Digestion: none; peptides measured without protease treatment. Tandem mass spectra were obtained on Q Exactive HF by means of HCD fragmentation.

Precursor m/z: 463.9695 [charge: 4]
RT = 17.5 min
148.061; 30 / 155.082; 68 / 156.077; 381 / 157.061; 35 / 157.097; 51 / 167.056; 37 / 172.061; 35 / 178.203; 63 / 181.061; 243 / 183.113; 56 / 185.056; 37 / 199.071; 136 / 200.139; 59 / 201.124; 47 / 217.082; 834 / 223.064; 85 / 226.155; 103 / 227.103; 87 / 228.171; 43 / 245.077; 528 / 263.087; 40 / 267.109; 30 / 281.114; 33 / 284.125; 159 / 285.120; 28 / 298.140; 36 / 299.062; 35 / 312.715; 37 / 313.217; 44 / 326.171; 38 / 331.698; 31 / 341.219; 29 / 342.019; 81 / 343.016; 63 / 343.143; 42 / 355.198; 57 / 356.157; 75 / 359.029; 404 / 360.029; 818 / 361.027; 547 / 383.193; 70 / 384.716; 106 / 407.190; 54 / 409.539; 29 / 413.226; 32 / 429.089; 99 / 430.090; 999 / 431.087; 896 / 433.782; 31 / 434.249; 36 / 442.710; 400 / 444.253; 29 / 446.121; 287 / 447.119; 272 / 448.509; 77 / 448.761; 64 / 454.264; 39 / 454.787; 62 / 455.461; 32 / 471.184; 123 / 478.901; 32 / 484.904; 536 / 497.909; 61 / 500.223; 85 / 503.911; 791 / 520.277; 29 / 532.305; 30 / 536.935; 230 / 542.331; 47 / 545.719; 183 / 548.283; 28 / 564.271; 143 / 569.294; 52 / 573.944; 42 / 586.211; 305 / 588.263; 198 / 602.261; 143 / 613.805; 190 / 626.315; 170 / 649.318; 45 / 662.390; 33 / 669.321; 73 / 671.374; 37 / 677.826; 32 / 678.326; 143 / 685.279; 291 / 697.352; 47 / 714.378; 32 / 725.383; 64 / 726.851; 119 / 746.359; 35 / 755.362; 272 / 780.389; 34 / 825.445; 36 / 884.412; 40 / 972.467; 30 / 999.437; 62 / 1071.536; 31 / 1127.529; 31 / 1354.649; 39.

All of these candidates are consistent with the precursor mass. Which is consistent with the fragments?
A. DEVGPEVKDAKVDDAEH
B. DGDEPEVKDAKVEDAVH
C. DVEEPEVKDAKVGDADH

Best fit: A

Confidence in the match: 99%
Fragment assignments:
m/z 155.082: internal GP
m/z 156.077: y1
m/z 157.097: internal VG
m/z 200.139: internal AK
m/z 217.082: a2
m/z 227.103: internal PE
m/z 228.171: internal VK
m/z 245.077: b2
m/z 267.109: y2-H2O
m/z 284.125: internal GPE
m/z 285.120: y2
m/z 326.171: internal PEV
m/z 343.143: y6^2
m/z 356.157: y3
m/z 383.193: internal EVGP
m/z 407.190: y7^2
m/z 409.539: y11^3
m/z 442.710: y8^2
m/z 454.264: internal PEVK
m/z 471.184: y4
m/z 484.904: y13^3
m/z 500.223: y9^2
m/z 503.911: y14^3
m/z 536.935: y15^3
m/z 564.271: y10^2
m/z 569.294: internal PEVKD
m/z 586.211: y5
m/z 613.805: y11^2
m/z 669.321: y12-H2O^2
m/z 678.326: y12^2
m/z 685.279: y6
m/z 726.851: y13^2
m/z 746.359: y14-H2O^2
m/z 755.362: y14^2
m/z 884.412: y8
m/z 999.437: y9
m/z 1127.529: y10